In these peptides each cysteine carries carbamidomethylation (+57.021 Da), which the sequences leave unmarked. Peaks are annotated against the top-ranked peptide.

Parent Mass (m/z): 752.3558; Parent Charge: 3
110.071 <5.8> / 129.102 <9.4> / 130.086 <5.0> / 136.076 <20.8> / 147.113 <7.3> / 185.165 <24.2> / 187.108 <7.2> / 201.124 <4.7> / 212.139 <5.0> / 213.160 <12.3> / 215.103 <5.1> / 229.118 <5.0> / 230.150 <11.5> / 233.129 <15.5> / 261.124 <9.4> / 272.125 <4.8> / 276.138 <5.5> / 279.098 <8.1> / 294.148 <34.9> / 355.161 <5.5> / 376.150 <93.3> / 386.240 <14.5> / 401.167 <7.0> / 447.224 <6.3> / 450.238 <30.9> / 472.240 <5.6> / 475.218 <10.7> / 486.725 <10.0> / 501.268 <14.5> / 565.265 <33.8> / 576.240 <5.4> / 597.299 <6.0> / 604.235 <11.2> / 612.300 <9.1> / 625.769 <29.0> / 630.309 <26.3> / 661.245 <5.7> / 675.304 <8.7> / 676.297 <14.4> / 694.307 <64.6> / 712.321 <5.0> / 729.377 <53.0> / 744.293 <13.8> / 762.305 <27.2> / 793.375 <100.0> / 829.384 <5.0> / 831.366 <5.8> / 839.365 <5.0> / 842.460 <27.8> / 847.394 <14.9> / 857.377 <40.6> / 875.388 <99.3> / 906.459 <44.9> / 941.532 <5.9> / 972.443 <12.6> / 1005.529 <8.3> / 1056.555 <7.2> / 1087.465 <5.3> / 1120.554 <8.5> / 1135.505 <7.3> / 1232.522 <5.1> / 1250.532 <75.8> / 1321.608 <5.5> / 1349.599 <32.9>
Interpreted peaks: Imm-H 110.07, y1-H2O 129.10, y1-NH3 130.09, Imm-Y 136.08, y1 147.11, internal VI-CO 185.17, internal DV-CO 187.11, internal VE-CO 201.12, internal VI 213.16, internal DV 215.10, internal VE 229.12, y2-CH4SO 230.15, internal PY-CO 233.13, internal PY 261.12, internal DGV 272.13, y2-H2O 276.14, b2 279.10, y2 294.15, internal PYD 376.15, y4-CH4SO 386.24, internal VEDG 401.17, y4 450.24, internal PYDV 475.22, b9++ 486.73, y5-CH4SO 501.27, y5 565.27, a5 576.24, b5 604.24, b11++ 625.77, y6-CH4SO 630.31, b12++ 675.30, y6-H2O 676.30, y6 694.31, y7-CH4SO 729.38, b7-H2O 744.29, b7 762.31, y7 793.38, y8-CH4SO 842.46, a8 847.39, b8-H2O 857.38, b8 875.39, y8 906.46, y9-CH4SO 941.53, b9 972.44, y9 1005.53, y10-CH4SO 1056.56, y10 1120.55, b10 1135.51, b11-H2O 1232.52, b11 1250.53, a12 1321.61, b12 1349.60
Candidate sequences:
  YDSTHGTLPYDVIVEDGVM[Oxidation]K [high, 99%]
Mods: oxidation on M19 | Elemental formula: C99H151N23O35S | Monoisotopic mass: 2254.0464 Da | Share of listed intensity explained: 94% | Bond coverage: 14 of 19 | Source protein: Glyceraldehyde-3-phosphate dehydrogenase (gap, A0A857DIQ6) | Residues: 48-67 | Measured neutral mass: 2254.046 Da | Stretches of unproven order: Y1-D2, S3-H5, G6-T7, G17-V18

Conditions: The sample originates from Dehalobacter restrictus. For digestion, trypsin was used. Data were collected with HCD fragmentation on Orbitrap Exploris 480.